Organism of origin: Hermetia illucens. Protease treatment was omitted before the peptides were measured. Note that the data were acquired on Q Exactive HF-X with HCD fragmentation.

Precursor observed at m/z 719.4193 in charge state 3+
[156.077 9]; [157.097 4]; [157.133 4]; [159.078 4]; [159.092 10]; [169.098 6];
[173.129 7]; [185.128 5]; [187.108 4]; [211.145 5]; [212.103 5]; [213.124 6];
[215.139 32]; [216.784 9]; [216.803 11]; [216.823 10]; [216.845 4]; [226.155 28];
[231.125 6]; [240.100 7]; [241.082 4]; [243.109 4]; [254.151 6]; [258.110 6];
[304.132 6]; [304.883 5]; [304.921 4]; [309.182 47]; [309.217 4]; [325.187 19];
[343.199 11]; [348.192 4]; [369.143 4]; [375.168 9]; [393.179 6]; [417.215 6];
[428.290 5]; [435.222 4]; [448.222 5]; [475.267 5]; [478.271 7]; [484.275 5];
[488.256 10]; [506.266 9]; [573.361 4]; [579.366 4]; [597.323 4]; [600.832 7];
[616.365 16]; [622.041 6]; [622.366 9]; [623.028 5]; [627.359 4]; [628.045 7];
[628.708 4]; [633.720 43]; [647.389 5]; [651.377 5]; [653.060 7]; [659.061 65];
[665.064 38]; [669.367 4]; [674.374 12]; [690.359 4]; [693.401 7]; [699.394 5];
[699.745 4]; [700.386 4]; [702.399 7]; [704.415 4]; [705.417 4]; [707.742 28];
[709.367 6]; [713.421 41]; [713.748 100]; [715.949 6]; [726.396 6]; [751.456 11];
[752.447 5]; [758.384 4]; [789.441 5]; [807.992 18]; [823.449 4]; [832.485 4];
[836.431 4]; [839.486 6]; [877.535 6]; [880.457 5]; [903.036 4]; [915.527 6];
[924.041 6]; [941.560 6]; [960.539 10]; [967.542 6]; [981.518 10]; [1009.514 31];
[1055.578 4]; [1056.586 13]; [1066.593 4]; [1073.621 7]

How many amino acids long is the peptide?
Length: 17 residues.

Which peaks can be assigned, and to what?
240.100 is b2-H2O, 241.082 is b2-NH3, 258.110 is b2, 369.143 is b3-NH3, 475.267 is b8-H2O++, 484.275 is b8++, 579.366 is y4, 633.720 is y15+++, 693.401 is y5, 709.367 is b6-NH3, 713.421 is precursor-H2O+++, 713.748 is precursor-NH3+++, 715.949 is y11++, 726.396 is b6, 751.456 is y12++, 789.441 is b13++, 807.992 is y13++, 832.485 is y6-NH3, 839.486 is b7, 877.535 is y14-NH3++, 915.527 is b15-NH3++, 924.041 is b15++, 941.560 is y15-NH3++, 960.539 is y7-NH3, 967.542 is b8, 1066.593 is b9, 1073.621 is y8-NH3

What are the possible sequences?
* QEQRLALQVIQRNLRKY - 0.99